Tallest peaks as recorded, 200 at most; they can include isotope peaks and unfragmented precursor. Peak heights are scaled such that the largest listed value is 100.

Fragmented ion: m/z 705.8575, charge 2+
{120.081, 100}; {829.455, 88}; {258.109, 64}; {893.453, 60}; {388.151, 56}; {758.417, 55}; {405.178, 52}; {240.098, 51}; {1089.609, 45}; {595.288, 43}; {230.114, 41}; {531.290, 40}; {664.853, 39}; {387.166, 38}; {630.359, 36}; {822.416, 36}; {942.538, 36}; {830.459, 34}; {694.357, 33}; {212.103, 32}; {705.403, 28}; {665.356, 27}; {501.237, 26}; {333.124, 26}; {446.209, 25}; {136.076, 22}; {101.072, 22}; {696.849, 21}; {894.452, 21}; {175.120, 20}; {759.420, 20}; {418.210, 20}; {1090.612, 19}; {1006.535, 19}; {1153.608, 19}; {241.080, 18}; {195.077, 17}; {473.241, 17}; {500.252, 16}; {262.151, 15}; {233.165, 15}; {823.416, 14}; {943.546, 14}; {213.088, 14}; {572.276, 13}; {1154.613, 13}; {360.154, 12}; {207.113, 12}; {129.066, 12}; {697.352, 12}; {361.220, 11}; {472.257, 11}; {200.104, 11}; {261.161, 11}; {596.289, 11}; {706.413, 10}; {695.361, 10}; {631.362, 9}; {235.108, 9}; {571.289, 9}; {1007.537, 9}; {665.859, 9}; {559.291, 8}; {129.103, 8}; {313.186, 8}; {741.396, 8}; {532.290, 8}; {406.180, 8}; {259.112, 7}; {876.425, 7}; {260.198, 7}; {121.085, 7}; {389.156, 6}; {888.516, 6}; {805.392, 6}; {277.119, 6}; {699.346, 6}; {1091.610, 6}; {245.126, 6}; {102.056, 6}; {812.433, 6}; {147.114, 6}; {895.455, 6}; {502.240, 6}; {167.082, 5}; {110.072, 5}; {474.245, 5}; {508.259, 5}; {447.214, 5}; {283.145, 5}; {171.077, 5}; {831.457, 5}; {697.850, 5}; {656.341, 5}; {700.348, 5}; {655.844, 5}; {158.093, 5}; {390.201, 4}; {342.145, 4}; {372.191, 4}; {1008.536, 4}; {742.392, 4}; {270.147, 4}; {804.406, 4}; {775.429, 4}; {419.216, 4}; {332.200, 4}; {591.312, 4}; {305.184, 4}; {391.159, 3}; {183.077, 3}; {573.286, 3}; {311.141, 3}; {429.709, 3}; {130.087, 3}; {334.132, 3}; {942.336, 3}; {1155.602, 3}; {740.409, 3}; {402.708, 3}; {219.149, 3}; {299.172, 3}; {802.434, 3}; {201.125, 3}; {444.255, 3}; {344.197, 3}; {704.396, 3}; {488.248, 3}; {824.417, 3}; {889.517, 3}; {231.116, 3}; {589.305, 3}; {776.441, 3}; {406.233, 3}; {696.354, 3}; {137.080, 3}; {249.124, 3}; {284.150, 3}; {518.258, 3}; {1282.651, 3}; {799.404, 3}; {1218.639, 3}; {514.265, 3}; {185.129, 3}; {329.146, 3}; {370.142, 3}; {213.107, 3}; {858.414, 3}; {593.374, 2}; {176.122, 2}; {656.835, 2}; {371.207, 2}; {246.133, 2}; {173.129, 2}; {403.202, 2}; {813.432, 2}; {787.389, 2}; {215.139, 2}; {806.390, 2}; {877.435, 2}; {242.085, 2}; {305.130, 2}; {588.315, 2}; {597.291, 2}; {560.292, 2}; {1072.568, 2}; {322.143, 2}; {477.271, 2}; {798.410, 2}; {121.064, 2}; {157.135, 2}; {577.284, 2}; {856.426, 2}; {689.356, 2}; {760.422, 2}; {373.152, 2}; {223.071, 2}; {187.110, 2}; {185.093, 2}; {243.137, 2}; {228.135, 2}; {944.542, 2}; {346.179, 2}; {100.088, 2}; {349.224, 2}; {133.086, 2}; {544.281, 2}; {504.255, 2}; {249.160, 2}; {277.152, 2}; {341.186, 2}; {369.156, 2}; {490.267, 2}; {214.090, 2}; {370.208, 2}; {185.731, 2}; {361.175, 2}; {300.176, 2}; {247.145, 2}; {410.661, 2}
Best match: QEFLAQVSM[Oxidation]VSR
Posterior probability: 99%
Calculated mass: 1409.6973 Da; Mass error: +2.2 ppm; Matched intensity: 71%; Backbone bonds with an ion: 11 of 11; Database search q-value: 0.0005; Cleavage: one end was not made by the enzyme; Order not fixed by the main ion series: none
Annotated peaks: a(1) = 101.072, Imm-E = 102.056, Imm-F = 120.081, Imm-F isotope = 121.085, internal-LA-CO = 157.135, y(1)-NH3 = 158.093, y(1) = 175.120, y(1) isotope = 176.122, internal-LA = 185.129, internal-VS = 187.110, internal-AQ = 200.104, internal-QV = 228.135, a(2) = 230.114, a(2) isotope = 231.116, internal-FL-CO = 233.165, b(2)-H2O = 240.098, b(2)-NH3 = 241.080, b(2)-NH3 isotope = 242.085, y(2)-NH3 = 245.126, internal-EF-CO = 249.124, b(2) = 258.109, b(2) isotope = 259.112, internal-FL = 261.161, y(2) = 262.151, internal-EF = 277.119, internal-AQV = 299.172, internal-LAQ = 313.186, internal-FLA = 332.200, y(3)-NH3 = 344.197, y(3) = 361.220, internal-EFL-H2O = 372.191, b(3)-H2O = 387.166, b(3)-NH3 = 388.151, b(3)-NH3 isotope = 389.156, internal-EFL = 390.201, y(7)-H2O^2 = 402.708, y(7)-NH3^2 = 403.202, b(3) = 405.178, b(3) isotope = 406.180, y(4)-CH4SO = 444.255, a(4) = 490.267, b(4)-H2O = 500.252, b(4)-NH3 = 501.237, b(4)-NH3 isotope = 502.240, y(4) = 508.259, b(4) = 518.258, y(5)-CH4SO = 531.290, y(5)-CH4SO isotope = 532.290, b(5)-H2O = 571.289, b(5)-NH3 = 572.276, y(5)-H2O = 577.284, b(5) = 589.305, y(5) = 595.288, y(5) isotope = 596.289, y(5) 2nd isotope = 597.291, y(6)-CH4SO = 630.359, y(6)-CH4SO isotope = 631.362, y(6) = 694.357, y(6) isotope = 695.361, precursor-H2O^2 = 696.849, precursor-H2O^2 isotope = 697.352, precursor-H2O^2 2nd isotope = 697.850, b(6)-H2O = 699.346, b(6)-H2O isotope = 700.348, y(7)-CH4SO = 758.417, y(7)-CH4SO isotope = 759.420, y(7)-CH4SO 2nd isotope = 760.422, b(7)-H2O = 798.410, b(7)-NH3 = 799.404, y(7)-H2O = 804.406, y(7)-NH3 = 805.392, y(7)-NH3 isotope = 806.390, y(7) = 822.416, y(7) isotope = 823.416, y(7) 2nd isotope = 824.417, y(8)-CH4SO = 829.455, y(8)-CH4SO isotope = 830.459, y(8)-CH4SO 2nd isotope = 831.457, y(8)-NH3 = 876.425, y(8)-NH3 isotope = 877.435, y(8) = 893.453, y(8) isotope = 894.452, y(8) 2nd isotope = 895.455, y(9)-CH4SO = 942.538, y(9)-CH4SO isotope = 943.546, y(9)-CH4SO 2nd isotope = 944.542, y(9) = 1006.535, y(9) isotope = 1007.537, y(9) 2nd isotope = 1008.536, y(10)-CH4SO = 1089.609, y(10)-CH4SO isotope = 1090.612, y(10)-CH4SO 2nd isotope = 1091.610, y(10) = 1153.608, y(10) isotope = 1154.613, y(11) = 1282.651

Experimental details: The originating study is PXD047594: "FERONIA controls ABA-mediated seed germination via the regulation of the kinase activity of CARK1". The sample was taken from Arabidopsis thaliana. The study asks how the receptor-like kinase FERONIA controls ABA-mediated seed germination through the cytoplasmic kinase CARK1. The single deposited run is an LC-MS/MS analysis of CARK1 protein pulled down by immunoprecipitation, used to map the residues that FER phosphorylates. Recorded for this sample: material: immunoprecipitated protein; extract: immunoprecipitation, tryptic digest. Protease used: trypsin. Precursors were fragmented using HCD; instrument: Q Exactive HF.